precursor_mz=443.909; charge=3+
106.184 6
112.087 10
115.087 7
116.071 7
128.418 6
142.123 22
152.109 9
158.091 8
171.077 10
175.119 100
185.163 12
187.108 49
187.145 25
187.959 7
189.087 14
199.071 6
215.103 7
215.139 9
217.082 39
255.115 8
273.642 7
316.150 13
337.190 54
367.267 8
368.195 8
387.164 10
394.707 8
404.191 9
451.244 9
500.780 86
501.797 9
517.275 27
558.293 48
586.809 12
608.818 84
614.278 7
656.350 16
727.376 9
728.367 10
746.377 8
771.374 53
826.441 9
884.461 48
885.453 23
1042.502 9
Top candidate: ITDVLDRLNDR (99%)
PTMs: none; Chemical formula: C55H96N18O20; Matched intensity: 77%; Backbone bonds with an ion: 9 of 10; Species: Haloferax volcanii; Neutral mass: 1328.705 Da
Marked peaks: y1+ = 175.119, y3+ = 404.191, y4+ = 517.275, y5++ = 337.190, y6++ = 394.707, y7++ = 451.244, y8++ = 500.780, y9++ = 558.293, y10++ = 608.818, b2+ = 215.139, y1-NH3+ = 158.091, y3-NH3+ = 387.164, y5-NH3+ = 656.350, y6-NH3+ = 771.374, y7-NH3+ = 884.461, a2+ = 187.145, int DV-CO = 187.108, int TD-CO = 189.087, int TD-H2O = 199.071, int DV = 215.103, int TD = 217.082, int TDV = 316.150, immonium R-NH3 = 112.087

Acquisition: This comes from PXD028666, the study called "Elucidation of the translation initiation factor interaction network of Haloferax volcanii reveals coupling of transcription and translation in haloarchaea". Organism: Haloferax volcanii. Sample details: material: cytoplasmic extract, nickel affinity eluate; extract: His6-tag co-affinity isolation, tryptic digest. Digestion was done with trypsin. Setup: LTQ Orbitrap Velos, HCD.